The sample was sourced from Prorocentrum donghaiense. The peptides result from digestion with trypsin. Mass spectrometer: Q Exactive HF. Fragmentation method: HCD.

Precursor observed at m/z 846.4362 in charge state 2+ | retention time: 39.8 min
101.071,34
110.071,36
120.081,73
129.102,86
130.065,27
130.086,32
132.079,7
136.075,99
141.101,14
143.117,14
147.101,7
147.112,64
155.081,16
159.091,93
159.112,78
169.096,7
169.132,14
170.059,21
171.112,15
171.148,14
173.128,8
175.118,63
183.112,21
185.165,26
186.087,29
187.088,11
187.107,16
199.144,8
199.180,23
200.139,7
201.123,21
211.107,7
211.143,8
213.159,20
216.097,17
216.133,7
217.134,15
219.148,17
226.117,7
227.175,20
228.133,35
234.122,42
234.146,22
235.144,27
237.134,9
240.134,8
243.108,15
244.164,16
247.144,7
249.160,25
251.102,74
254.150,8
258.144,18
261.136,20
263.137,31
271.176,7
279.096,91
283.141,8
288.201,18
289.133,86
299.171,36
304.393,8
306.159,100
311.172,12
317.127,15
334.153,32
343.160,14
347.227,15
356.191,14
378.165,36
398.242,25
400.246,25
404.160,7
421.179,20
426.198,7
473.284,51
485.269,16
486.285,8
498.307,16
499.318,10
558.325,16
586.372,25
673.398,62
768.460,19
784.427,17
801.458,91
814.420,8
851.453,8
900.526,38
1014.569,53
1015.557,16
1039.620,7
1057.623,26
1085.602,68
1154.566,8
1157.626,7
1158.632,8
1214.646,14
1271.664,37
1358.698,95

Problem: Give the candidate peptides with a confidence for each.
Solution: WFSGEANVQSLGQIR, high, 90%

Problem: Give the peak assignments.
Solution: 175.118 is y1, 288.201 is y2, 473.284 is y4, 586.372 is y5, 673.398 is y6, 801.458 is y7, 900.526 is y8, 1014.569 is y9, 1085.602 is y10, 1214.646 is y11, 1271.664 is y12, 1358.698 is y13, 334.153 is b2, 421.179 is b3, 271.176 is y2-NH3, 784.427 is y7-NH3, 306.159 is a2, 240.134 is int SLG-H2O, 258.144 is int SLG, 299.171 is int LGQ, 101.071 is imm Q, 120.081 is imm F, 159.091 is imm W

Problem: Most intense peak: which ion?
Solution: The ion a2 gives the peak at m/z 306.159; it corresponds to the first 2 residues (WF), charge 1+, minus CO.

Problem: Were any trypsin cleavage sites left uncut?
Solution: No site was missed.

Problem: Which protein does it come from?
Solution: Sulfotransferase (PCOR1329_LOCUS39353, A0ABN9TIC8, Prorocentrum cordatum), residues 421 to 435.